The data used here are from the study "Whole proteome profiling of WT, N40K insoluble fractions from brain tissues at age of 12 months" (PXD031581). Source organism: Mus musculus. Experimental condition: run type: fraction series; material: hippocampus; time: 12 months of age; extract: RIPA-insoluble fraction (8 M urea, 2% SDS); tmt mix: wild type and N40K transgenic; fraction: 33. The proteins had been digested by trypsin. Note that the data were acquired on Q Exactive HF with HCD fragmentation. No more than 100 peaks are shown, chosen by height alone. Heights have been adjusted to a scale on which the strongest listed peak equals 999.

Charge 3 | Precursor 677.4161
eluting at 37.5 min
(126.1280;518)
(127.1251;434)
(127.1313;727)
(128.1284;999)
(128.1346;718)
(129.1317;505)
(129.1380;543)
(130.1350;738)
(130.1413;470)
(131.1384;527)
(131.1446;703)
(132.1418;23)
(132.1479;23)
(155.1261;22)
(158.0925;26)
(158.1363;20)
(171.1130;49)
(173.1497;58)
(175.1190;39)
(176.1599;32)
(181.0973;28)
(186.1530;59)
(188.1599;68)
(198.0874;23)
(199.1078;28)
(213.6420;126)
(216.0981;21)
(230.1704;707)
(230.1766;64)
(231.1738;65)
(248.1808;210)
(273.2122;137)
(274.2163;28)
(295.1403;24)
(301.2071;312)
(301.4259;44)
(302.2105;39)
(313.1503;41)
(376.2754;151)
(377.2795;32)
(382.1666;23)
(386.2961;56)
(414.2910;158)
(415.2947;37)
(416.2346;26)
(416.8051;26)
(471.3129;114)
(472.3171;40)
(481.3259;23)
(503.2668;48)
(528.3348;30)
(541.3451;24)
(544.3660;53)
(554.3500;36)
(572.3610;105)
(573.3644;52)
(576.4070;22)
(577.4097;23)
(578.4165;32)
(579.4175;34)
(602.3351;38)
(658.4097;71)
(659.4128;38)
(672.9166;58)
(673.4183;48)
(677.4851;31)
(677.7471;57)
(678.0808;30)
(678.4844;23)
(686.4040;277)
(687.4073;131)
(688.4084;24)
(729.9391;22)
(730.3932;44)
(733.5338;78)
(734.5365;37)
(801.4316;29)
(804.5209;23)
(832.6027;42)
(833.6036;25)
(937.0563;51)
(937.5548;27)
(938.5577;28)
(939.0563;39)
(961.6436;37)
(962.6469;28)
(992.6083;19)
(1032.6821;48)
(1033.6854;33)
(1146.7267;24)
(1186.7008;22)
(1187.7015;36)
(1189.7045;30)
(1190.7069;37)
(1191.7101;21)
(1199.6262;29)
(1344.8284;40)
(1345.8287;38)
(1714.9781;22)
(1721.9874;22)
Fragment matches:
126.1280  reporter
127.1251  reporter
127.1313  reporter
128.1284  reporter
128.1346  reporter
129.1317  reporter
129.1380  reporter
130.1350  reporter
130.1413  reporter
131.1384  reporter
131.1446  reporter
132.1418  reporter M+1
132.1479  reporter M+1
230.1704  tag ion
231.1738  tag ion M+1
273.2122  a1+
274.2163  a1+ M+1
295.1403  TNP-H2O internal
301.2071  b1+
302.2105  b1+ M+1
313.1503  TNP internal
376.2754  y1+
377.2795  y1+ M+1
386.2961  a2+
414.2910  b2+
415.2947  b2+ M+1
416.8051  y3++
471.3129  b3+
472.3171  b3+ M+1
481.3259  y4++
544.3660  a4+
554.3500  b4-H2O+
572.3610  b4+
573.3644  b4+ M+1
658.4097  a5+
659.4128  a5+ M+1
672.9166  y8++
673.4183  y8++ M+1
686.4040  b5+
687.4073  b5+ M+1
688.4084  b5+ M+2
729.9391  y9++
733.5338  y2+
734.5365  y2+ M+1
832.6027  y3+
833.6036  y3+ M+1
961.6436  y4+
962.6469  y4+ M+1
1032.6821  y5+
1033.6854  y5+ M+1
1146.7267  y6+
1344.8284  y8+
1345.8287  y8+ M+1
Leading candidate: [TMT6plex]-ALGTNPTNAEVK[TMT6plex]K[TMT6plex]
Estimated confidence: 0.99
Also possible: none found
Modified residues: a TMT 6/10/11-plex tag on the N-terminus, a TMT 6/10/11-plex tag on K12 and a TMT 6/10/11-plex tag on K13 | Elemental formula: C81[13C]12H159N20[15N]3O26 | Error: +6.1 ppm | Protein match: Myosin light chain 1/3, skeletal muscle isoform (Myl1, P05977) | Protein positions: 75-87 | Taxon: Mus musculus | Precursor neutral mass: 2029.226 Da | Order taken from the database: P6-T7